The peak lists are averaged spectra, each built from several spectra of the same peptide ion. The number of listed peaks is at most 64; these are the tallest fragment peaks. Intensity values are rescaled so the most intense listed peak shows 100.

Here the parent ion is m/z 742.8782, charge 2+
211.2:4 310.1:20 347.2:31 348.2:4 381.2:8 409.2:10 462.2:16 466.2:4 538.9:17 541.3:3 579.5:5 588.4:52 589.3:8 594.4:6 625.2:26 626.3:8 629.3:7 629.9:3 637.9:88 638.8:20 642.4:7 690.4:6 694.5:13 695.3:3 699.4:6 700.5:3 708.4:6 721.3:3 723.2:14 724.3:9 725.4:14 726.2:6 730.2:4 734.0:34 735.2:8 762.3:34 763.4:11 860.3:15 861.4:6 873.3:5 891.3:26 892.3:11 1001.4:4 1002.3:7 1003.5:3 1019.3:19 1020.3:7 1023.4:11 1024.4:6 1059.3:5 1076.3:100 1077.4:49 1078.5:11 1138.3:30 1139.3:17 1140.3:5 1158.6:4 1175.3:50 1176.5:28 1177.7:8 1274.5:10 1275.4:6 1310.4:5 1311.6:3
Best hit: PLVVGQEHYDTAR
Probability correct: 99%
Elemental formula: C65H101N19O21
Theoretical neutral mass: 1483.7419 Da
Explained intensity: 84%
From protein: ATP synthase subunit beta (atpD, P0ABB4)
Protein positions: 347-359
Order taken from the database: T11-A12
Peak labels: [(211.2, "b2"), (310.1, "b3"), (347.2, "y3"), (381.2, "a4"), (409.2, "b4"), (462.2, "y4"), (466.2, "b5"), (538.9, "y9^2"), (588.4, "y10^2"), (594.4, "b6"), (625.2, "y5"), (626.3, "y5+i"), (637.9, "y11^2"), (694.5, "y12^2"), (723.2, "b7"), (734.0, "parent-18^2"), (762.3, "y6"), (763.4, "y6+i"), (860.3, "b8"), (861.4, "b8+i"), (873.3, "y7-18"), (891.3, "y7"), (892.3, "y7+i"), (1001.4, "y8-18"), (1002.3, "y8-17"), (1019.3, "y8"), (1020.3, "y8+i"), (1023.4, "b9"), (1024.4, "b9+i"), (1059.3, "y9-17"), (1076.3, "y9"), (1077.4, "y9+i"), (1138.3, "b10"), (1139.3, "b10+i"), (1175.3, "y10"), (1176.5, "y10+i"), (1274.5, "y11"), (1275.4, "y11+i"), (1310.4, "b12"), (1311.6, "b12+i")]

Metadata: The material is from Escherichia coli. Fragmented using CID. The fragment scans are low resolution (about ±0.5 m/z).